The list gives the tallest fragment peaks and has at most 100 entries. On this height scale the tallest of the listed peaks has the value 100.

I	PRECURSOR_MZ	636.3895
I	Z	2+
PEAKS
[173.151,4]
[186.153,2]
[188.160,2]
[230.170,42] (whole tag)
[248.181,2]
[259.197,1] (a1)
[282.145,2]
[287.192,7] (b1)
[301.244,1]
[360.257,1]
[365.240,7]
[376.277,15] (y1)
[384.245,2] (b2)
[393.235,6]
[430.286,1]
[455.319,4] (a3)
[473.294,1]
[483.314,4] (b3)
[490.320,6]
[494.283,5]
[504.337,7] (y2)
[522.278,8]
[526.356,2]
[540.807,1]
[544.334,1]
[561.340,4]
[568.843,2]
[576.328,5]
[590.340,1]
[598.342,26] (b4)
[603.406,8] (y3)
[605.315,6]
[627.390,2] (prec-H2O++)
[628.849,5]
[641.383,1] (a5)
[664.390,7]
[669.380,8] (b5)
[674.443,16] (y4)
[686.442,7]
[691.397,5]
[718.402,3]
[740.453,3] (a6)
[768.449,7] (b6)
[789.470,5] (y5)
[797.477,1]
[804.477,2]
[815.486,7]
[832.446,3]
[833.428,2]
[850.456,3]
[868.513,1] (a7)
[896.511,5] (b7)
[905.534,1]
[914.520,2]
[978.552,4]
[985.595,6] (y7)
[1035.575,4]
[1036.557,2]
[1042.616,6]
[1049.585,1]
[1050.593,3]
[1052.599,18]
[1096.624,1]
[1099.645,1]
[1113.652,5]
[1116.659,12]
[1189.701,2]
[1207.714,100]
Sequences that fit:
1) [TMT6plex]-GPVDAVQK[TMT6plex] 99%
Mods: a TMT 6/10/11-plex tag on the N-terminus and a TMT 6/10/11-plex tag on K8
Theoretical neutral mass: 1270.7651 Da
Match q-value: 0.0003
Protein: Plexin-B2 (PLXNB2, A0A8C0SRY6)
Protein positions: 1549-1556
Neutral mass: 1270.764 Da

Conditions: In terms of species, the sample is from Canis lupus familiaris. Sample conditions: strain: MDCK-II. The sample was digested using trypsin. Source instrument: Orbitrap Fusion Lumos.